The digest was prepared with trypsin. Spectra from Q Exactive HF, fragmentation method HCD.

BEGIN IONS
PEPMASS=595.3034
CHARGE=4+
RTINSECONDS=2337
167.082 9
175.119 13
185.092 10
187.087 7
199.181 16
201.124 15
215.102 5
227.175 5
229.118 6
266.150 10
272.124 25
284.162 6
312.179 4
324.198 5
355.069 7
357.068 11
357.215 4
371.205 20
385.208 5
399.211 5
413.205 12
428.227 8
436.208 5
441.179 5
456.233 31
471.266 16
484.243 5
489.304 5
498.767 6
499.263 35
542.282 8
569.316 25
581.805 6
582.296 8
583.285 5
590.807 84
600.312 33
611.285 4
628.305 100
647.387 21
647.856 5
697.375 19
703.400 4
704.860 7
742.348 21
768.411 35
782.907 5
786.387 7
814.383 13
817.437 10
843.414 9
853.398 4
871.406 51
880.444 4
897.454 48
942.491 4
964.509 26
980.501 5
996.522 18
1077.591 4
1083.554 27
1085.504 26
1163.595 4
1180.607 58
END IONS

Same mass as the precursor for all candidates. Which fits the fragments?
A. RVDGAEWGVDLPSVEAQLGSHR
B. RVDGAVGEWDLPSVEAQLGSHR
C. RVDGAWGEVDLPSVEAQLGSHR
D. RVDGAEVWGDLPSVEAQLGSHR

The answer is A, RVDGAEWGVDLPSVEAQLGSHR. The matched b and y ions number 24 for A, 19 for B, 21 for C and 20 for D.

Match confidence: 0.99
Fragment matches:
* 628.305 = b6
* 590.807 = y11++
* 1180.607 = y11
* 871.406 = b8
* 897.454 = y8
* 768.411 = y7
* 499.263 = b5
* 600.312 = a6
* 456.233 = y4
* 1083.554 = y10
* 1085.504 = b10
* 272.124 = internal VDG
* 569.316 = y5
* 371.205 = b3
* 697.375 = y6
* 996.522 = y9
* 471.266 = a5
* 201.124 = internal DL-CO
* 175.119 = y1
* 814.383 = b7
* 413.205 = internal DLPS
* 266.150 = internal PSV-H2O
* 185.092 = internal PS
* 843.414 = a8
* 167.082 = internal PS-H2O
* 428.227 = b4
* 542.282 = y10++
* 582.296 = y11-NH3++
* 786.387 = a7
* 704.860 = y13++
* 284.162 = internal PSV
* 581.805 = y11-H2O++
* 229.118 = internal DL
* 498.767 = y9++
* 385.208 = internal GVDL
* 399.211 = y3
* 782.907 = y15++
* 436.208 = b8++
* 484.243 = internal PSVEA
* 215.102 = internal VD
* 853.398 = b8-H2O
* 312.179 = y2
Likely co-fragmented peptide: LLFNDVQTLK, charge 2, m/z 595.84; its peaks: b2 227.175, y4 489.304, y6 703.400, y7 817.437, y8 964.509, y9 1077.591